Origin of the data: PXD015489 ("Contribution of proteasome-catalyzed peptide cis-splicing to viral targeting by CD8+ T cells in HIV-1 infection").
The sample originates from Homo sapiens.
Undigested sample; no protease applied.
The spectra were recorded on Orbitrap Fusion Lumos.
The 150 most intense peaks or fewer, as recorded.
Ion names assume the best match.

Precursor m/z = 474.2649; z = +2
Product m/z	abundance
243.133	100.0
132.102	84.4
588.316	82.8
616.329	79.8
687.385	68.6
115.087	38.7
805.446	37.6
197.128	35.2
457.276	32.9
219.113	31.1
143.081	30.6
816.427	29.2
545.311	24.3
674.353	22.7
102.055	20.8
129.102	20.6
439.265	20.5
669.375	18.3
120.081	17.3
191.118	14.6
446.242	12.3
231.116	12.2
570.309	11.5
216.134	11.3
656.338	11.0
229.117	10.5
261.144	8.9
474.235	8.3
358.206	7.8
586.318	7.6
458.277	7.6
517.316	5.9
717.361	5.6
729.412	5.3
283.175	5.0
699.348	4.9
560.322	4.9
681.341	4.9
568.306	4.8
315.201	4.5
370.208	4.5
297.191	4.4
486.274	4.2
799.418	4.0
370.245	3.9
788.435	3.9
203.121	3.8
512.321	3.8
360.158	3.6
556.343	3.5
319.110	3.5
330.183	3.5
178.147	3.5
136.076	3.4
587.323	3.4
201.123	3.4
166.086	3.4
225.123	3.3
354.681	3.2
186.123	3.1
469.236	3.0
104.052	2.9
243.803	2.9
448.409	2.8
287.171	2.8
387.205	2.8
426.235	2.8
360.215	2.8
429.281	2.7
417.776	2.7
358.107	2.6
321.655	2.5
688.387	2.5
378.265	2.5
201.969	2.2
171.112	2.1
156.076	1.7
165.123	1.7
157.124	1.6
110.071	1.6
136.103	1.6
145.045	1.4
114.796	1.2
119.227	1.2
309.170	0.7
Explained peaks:
  132.10 y1
  261.14 y2
  360.22 y3
  805.45 y7
  143.08 b2
  358.21 b4
  457.28 b5
  588.32 b6
  687.39 b7
  816.43 b8
  243.13 y2-H2O
  439.27 b5-H2O
  570.31 b6-H2O
  669.38 b7-H2O
  115.09 a2
  429.28 a5
  560.32 a6
  788.44 a8
  201.12 int. VE-CO
  203.12 int. VM-CO
  216.13 int. SK
  229.12 int. VE
  231.12 int. VM
  287.17 int. ASK
  297.19 int. SKV-H2O
  315.20 int. SKV
  330.18 int. VMV
  360.16 int. MVE
  446.24 int. SKVM
  458.28 int. KVMV
  102.06 imm E
  104.05 imm M
  688.39 b7 M+1
First choice: AASKVMVEL (near certain, 99%)
Mods: none | Monoisotopic mass: 946.5158 Da | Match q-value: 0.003 | Measured neutral mass: 946.515 Da | Order not fixed by the main ion series: S3-K4